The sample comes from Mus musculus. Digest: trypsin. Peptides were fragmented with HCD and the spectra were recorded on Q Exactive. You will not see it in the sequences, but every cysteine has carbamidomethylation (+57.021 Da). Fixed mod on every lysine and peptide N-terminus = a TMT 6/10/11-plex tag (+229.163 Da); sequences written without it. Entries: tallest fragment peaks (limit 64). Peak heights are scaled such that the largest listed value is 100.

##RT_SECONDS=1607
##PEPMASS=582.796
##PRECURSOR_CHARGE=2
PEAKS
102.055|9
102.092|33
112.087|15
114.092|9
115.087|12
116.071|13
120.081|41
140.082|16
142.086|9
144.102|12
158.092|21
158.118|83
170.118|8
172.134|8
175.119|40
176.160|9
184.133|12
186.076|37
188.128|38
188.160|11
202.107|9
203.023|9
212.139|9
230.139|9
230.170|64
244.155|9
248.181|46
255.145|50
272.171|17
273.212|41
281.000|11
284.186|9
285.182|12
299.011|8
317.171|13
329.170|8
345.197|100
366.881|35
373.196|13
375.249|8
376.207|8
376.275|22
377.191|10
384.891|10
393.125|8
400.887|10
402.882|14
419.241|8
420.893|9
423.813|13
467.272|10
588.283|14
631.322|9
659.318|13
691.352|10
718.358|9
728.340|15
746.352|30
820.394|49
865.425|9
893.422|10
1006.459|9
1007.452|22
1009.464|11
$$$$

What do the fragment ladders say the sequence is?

Converting the precursor at m/z 582.796 (2+) to neutral mass gives 1163.577 Da.

Reading the y ions from the C-terminus, with water plus a proton (19.018) as the start:
y1 175.119: +156.101 = R
y2 272.171: +97.052 = P
y3 419.241: +147.070 = F
y 691.352: +272.111 = an unassigned stretch
y 820.394: +129.042 = E
Difference between MH+ and the last y ion: 344.19 = maybe D, after taking off the terminal +229.16

b fragments, read from the N-terminus, starting with one proton (1.007):
b1 345.197: +344.190 = maybe D, after taking off the terminal +229.16
b3 588.283: +243.086 = perhaps D + Q, or E + N, or G + W (order unknown)
b4 659.318: +71.035 = A
b5 746.352: +87.034 = S
b6 893.422: +147.070 = F
Taking water and the last b ion from MH+ leaves 253.15 = perhaps P + R (order unknown)

Between the cleavages of b 588.283 and y 691.352, by the precursor mass: 114.04 = N

These singly charged ions give only part of the sequence: <344.190>ENASFPR.

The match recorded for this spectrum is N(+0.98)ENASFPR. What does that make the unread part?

- (+229.16)-N(+0.98): calculated 344.190, observed 344.190
The whole peptide comes to 1163.577 Da, against 1163.577 measured.

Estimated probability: 99%
Peak labels: 102.055: E immonium, 112.087: R-NH3 immonium, 120.081: F immonium, 158.092: y1-NH3, 175.119: y1, 230.170: tag ion, 255.145: y2-NH3, 272.171: y2, 345.197: b1, 419.241: y3, 588.283: b3, 631.322: a4, 659.318: b4, 691.352: y6, 718.358: a5, 728.340: b5-H2O, 746.352: b5, 820.394: y7, 865.425: a6, 893.422: b6